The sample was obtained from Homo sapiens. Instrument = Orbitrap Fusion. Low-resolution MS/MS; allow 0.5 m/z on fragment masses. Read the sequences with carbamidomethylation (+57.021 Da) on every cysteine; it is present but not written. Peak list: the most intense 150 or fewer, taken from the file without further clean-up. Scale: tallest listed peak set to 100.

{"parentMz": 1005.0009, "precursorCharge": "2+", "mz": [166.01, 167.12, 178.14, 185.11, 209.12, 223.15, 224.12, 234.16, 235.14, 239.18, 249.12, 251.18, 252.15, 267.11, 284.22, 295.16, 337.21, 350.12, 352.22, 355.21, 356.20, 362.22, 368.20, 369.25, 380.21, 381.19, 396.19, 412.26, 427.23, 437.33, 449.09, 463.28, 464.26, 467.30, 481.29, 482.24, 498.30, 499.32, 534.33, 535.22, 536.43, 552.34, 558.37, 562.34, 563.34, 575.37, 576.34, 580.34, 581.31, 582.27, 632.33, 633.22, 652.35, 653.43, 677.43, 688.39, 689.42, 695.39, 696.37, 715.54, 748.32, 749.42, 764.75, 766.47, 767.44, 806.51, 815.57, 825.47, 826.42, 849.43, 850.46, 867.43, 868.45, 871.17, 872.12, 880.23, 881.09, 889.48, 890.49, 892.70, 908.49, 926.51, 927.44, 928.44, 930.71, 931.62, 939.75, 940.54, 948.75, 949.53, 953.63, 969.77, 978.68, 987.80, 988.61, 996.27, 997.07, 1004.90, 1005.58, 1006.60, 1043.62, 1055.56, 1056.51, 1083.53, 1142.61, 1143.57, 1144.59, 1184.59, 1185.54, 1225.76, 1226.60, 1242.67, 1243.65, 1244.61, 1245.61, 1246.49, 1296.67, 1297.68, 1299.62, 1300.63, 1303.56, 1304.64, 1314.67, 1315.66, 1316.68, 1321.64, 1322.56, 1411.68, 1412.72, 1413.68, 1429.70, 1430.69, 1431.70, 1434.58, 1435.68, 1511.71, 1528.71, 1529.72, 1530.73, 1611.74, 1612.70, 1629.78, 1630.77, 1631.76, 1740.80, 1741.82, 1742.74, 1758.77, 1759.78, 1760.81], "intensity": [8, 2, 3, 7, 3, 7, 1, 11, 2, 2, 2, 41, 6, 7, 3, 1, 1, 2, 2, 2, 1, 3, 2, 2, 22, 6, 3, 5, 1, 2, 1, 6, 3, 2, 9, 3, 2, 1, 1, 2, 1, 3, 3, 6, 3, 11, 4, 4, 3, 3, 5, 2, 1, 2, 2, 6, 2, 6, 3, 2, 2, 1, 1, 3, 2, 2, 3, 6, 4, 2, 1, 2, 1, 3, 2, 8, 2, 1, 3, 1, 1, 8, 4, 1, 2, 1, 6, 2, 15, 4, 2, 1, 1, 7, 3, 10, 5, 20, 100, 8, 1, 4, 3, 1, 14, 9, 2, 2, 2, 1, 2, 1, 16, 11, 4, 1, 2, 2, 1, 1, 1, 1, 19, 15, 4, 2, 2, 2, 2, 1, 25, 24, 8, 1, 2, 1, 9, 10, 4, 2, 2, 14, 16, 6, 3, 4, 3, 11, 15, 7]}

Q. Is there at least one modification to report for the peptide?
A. Yes, it has a heavy SILAC label on R17.

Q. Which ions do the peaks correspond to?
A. 185.11 (y1), 223.15 (a2), 234.16 (b2-NH3), 251.18 (b2), 267.11 (y2-NH3), 284.22 (y2), 352.22 (a3), 362.22 (b3-H2O), 380.21 (b3), 381.19 (b3 M+1), 412.26 (y3), 463.28 (b4-H2O), 481.29 (b4), 482.24 (b4 M+1), 552.34 (a5), 558.37 (y4-NH3), 562.34 (b5-H2O), 563.34 (b5-H2O M+1), 575.37 (y4), 576.34 (y4 M+1), 580.34 (b5), 677.43 (b6-H2O), 688.39 (y5), 689.42 (y5 M+1), 695.39 (b6), 696.37 (b6 M+1), 748.32 (b7-H2O), 766.47 (b7), 767.44 (b7 M+1), 825.47 (y6), 826.42 (y6 M+1), 849.43 (b8-H2O), 850.46 (b8-H2O M+1), 867.43 (b8), 868.45 (b8 M+1), 880.23 (y15 2+), 908.49 (y7-H2O), 926.51 (y7), 927.44 (y7 M+1), 948.75 (y16 2+), 996.27 (p-H2O 2+), 1055.56 (y8), 1056.51 (y8 M+1), 1083.53 (b10), 1142.61 (y9), 1143.57 (y9 M+1), 1184.59 (b11), 1226.60 (y10-NH3), 1243.65 (y10), 1244.61 (y10 M+1), 1296.67 (y11-H2O), 1297.68 (y11-NH3), 1303.56 (b12-H2O), 1304.64 (b12-H2O M+1), 1314.67 (y11), 1315.66 (y11 M+1), 1321.64 (b12), 1322.56 (b12 M+1), 1411.68 (y12-H2O), 1412.72 (y12-NH3), 1413.68 (y12-NH3 M+1), 1429.70 (y12), 1430.69 (y12 M+1), 1511.71 (y13-NH3), 1528.71 (y13), 1529.72 (y13 M+1), 1611.74 (y14-H2O), 1629.78 (y14), 1630.77 (y14 M+1), 1740.80 (y15-H2O), 1741.82 (y15-NH3), 1742.74 (y15-NH3 M+1), 1758.77 (y15), 1759.78 (y15 M+1)

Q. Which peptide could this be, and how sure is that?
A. LHETVDATSETHIYQVR(+10.01) (0.99)